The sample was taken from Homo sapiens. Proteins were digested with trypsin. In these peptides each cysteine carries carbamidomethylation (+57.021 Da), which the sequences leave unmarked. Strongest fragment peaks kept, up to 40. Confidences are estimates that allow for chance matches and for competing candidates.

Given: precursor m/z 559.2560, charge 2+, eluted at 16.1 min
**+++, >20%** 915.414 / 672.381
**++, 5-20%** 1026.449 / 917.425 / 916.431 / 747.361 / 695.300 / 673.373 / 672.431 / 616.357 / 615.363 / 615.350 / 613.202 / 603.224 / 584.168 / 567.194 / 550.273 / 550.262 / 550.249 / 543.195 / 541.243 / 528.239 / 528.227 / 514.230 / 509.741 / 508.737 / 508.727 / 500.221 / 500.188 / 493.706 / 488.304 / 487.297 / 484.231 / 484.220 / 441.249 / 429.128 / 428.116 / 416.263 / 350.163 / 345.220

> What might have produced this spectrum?
TTY[+79.9663]GGAAAAVR
Estimated probability: 99%

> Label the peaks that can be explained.
y9 = 915.414 | y8 = 672.381 | y10++ = 508.727 | y5 = 487.297 | parent-H2O++ = 550.249 | y10-NH3++ = 500.221 | y7 = 615.363 | y4 = 416.263 | y3 = 345.220 | b3-H2O = 428.116 | b6-H2O = 613.202